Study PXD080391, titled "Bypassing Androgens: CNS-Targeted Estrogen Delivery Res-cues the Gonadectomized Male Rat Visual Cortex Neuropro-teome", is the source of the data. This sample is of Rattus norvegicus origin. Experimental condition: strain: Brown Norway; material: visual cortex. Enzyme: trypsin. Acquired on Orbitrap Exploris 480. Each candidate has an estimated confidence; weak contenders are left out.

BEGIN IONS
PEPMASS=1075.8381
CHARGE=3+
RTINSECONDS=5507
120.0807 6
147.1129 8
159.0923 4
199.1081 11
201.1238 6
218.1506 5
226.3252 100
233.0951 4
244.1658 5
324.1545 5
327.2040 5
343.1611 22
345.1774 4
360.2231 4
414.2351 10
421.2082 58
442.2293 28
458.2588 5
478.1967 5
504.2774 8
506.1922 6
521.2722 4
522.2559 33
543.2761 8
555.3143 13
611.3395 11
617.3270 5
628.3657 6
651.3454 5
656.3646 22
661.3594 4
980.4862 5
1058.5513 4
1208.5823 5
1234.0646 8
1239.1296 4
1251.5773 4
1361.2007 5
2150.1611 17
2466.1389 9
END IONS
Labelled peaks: 147.1129 = y1; 218.1506 = y2; 360.2231 = y4; 504.2774 = y6; 651.3454 = y7; 1251.5773 = y12; 2466.1389 = y24; 345.1774 = b4; 458.2588 = b5; 201.1238 = y2-NH3; 120.0807 = imm(F)
Sequences that fit:
#1 SASVLSSQPPASVSLFGDEDEEDNLFGSAAAK, probability 90%
Modifications: none
Formula: C138H213N35O54
Precursor mass error: -2.2 ppm
Measured neutral mass: 3224.492 Da